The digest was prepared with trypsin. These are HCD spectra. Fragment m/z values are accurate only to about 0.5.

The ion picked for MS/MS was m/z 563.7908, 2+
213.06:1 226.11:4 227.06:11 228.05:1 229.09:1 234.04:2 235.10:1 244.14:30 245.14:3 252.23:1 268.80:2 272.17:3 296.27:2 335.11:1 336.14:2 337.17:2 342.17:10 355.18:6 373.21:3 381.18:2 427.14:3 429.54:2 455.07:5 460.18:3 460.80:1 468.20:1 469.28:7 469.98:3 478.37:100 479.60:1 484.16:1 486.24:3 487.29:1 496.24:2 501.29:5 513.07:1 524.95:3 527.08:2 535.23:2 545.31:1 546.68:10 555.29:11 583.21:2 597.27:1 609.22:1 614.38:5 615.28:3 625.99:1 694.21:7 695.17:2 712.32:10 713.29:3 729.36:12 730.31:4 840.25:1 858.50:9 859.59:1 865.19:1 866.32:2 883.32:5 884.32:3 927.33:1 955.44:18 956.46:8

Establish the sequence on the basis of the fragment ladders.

The uncharged mass of the precursor at m/z 563.7908 (2+) is 1125.567 Da.

y ions read from the C-terminal end; the starting point is water plus a proton (19.018):
y2 244.14: +225.12 = perhaps K/Q + P (order unknown)
y3 373.21: +129.07 = E
y4 501.29: +128.08 = K/Q
y5 614.38: +113.09 = L/I
y6 729.36: +114.98 = D
y7 858.50: +129.14 = E
y8 955.44: +96.94 = P
From the end of the y ladder to the whole peptide (MH+): 171.13 = perhaps G + N (order unknown)

Result: {171.13}PEDL(K/Q)E{225.12}, incomplete where a mass is shown. Mass does not tell L from I, so L stands for either.

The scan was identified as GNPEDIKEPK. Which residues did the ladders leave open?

GN weighs 171.064, for the gap of 171.13.
PK weighs 225.148, for the gap of 225.12.
The whole peptide comes to 1125.567 Da, against 1125.567 measured.

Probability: 99%
Peak annotations: 226.11 y2-H2O, 227.06 y2-NH3, 244.14 y2, 355.18 y3-H2O, 373.21 y3, 381.18 b4-NH3, 478.37 y8 2+, 501.29 y4, 614.38 y5, 615.28 y5 isotope, 712.32 y6-NH3, 713.29 y6-NH3 isotope, 729.36 y6, 730.31 y6 isotope, 858.50 y7, 859.59 y7 isotope, 883.32 b8, 884.32 b8 isotope, 955.44 y8, 956.46 y8 isotope